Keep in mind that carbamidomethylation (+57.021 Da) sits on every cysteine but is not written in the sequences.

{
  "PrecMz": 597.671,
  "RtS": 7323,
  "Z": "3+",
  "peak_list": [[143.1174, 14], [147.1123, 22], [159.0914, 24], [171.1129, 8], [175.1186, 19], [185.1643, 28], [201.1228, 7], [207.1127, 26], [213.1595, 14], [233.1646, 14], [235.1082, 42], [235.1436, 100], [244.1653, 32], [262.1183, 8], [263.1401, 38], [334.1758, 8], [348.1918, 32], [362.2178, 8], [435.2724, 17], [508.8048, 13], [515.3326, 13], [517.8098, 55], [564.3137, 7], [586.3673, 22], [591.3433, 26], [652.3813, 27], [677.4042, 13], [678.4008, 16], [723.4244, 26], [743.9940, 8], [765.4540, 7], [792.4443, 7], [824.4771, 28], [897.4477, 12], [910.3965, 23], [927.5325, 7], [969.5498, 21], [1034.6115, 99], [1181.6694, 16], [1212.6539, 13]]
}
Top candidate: YVAYLFPLTHAVAAVR
Estimated confidence: very strong, 99%
Close rivals: -
Elemental formula: C87H131N21O20 | Protein match: Transport permease protein (B9G79_17595, Q6URI5) | Species: Bdellovibrio bacteriovorus
Annotated peaks: int. VA-CO 143.1174; int. VA 171.1129; y1 175.1186; int. AY-CO 207.1127; int. AY 235.1082; a2 235.1436; b2 263.1401; b3 334.1758; int. AYL 348.1918; y7 2+ 362.2178; y10-H2O 2+ 508.8048; y5 515.3326; y10 2+ 517.8098; y6 586.3673; y11 2+ 591.3433; y7 723.4244; y8 824.4771; y10 1034.6115; y11 1181.6694

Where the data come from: The digest was prepared with trypsin. The fragments were produced by HCD.